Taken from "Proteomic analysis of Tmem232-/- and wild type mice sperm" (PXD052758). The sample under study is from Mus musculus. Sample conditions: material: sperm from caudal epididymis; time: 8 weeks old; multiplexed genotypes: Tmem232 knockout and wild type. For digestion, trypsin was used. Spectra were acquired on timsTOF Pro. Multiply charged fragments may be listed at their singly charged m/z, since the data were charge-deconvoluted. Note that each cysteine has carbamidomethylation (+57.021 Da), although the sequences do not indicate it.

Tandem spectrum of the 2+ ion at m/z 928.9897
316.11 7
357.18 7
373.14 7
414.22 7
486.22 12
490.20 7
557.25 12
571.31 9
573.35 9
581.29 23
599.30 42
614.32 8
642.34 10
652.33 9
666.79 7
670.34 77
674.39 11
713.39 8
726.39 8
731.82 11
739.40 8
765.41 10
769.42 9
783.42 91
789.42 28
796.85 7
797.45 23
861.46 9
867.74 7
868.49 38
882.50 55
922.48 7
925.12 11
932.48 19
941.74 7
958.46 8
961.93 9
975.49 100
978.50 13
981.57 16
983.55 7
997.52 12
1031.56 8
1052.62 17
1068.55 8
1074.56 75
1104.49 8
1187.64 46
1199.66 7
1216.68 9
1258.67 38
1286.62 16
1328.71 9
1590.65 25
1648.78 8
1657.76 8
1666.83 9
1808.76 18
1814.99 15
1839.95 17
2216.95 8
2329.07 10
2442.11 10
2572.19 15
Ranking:
1. GLADELALVDADTNK[Carbamyl]LR (90%)
Modified residues: carbamylation on K15
Chemical formula: C78H133N23O29
Theoretical neutral mass: 1855.9640 Da
Matched intensity: 58%
Cleavages seen: 10 of 16
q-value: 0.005
Measured neutral mass: 1855.965 Da
Peak identities:
357.18 b4
486.22 b5
571.31 a6
573.35 y4
581.29 b6-H2O
599.30 b6
642.34 a7
652.33 b7-H2O
670.34 b7
674.39 y5
765.41 b8-H2O
783.42 b8
789.42 y6
882.50 b9
958.46 y8-NH3
975.49 y8
997.52 b10
1068.55 b11
1074.56 y9
1187.64 y10
1258.67 y11